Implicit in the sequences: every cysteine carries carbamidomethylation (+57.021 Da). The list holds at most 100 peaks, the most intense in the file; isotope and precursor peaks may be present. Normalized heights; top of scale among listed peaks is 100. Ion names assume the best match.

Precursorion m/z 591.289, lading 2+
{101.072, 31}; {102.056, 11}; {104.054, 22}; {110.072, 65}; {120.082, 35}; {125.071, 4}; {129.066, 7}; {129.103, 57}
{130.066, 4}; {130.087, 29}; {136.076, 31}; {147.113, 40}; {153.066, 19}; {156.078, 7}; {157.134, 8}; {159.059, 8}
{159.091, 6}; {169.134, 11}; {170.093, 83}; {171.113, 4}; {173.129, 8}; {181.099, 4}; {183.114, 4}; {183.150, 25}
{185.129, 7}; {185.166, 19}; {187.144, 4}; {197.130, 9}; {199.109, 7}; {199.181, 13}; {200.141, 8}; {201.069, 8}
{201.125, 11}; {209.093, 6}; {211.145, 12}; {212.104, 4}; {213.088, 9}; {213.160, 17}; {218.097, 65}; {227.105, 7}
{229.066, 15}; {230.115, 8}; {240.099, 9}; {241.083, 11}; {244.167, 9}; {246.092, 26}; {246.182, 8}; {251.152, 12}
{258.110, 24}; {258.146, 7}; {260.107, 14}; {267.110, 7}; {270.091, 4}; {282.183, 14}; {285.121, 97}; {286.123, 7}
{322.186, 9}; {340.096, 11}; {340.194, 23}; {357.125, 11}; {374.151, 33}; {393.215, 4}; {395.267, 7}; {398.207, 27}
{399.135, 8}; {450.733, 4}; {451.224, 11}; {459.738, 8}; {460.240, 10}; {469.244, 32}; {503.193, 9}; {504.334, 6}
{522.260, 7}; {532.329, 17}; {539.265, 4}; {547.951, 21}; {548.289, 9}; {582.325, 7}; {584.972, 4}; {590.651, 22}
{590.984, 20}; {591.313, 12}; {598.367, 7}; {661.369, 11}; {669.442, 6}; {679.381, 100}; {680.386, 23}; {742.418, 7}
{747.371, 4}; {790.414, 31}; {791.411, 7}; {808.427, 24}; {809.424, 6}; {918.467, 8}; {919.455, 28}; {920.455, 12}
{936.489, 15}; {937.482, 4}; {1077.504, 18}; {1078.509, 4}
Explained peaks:
285.12  y2+
398.21  y3+
469.24  y4+
582.33  y5+
679.38  y6+
340.19  y6++
808.43  y7+
936.49  y8+
246.09  b2+
374.15  b3+
503.19  b4+
267.11  y2-H2O+
661.37  y6-H2O+
790.41  y7-H2O+
918.47  y8-H2O+
919.46  y8-NH3+
459.74  y8-H2O++
229.07  b2-NH3+
357.13  b3-NH3+
218.10  a2+
157.13  int IA-CO
183.15  int PI-CO
185.13  int IA
199.11  int EP-CO
209.09  int EP-H2O
211.15  int PI
227.11  int EP
230.12  int QE-CO
240.10  int QE-H2O
251.15  int LH
258.11  int QE
260.11  int MQ
282.18  int PIA
322.19  int ALH
395.27  int PIAL
532.33  int PIALH
101.07  imm. Q
102.06  imm. E
104.05  imm. M
110.07  imm. H
286.12  y2+ M+1
680.39  y6+ M+1
791.41  y7-H2O+ M+1
809.42  y7+ M+1
920.46  y8-NH3+ M+1
Top hit: NMQEPIALHE
Est. probability: 0.99
Alternative assignments: none in contention
Elemental formula: C50H80N14O17S | Intensity explained: 57% | Bonds covered: 7 of 9 | Protein: Coronin-1C (CORO1C, Q9ULV4) | Location: 252-261 | Taxon: Homo sapiens | Neutral mass: 1180.563 Da

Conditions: The sample originates from Homo sapiens. The sample: method: Q Exactive, LC-MS/MS. Precursor fragmentation: HCD.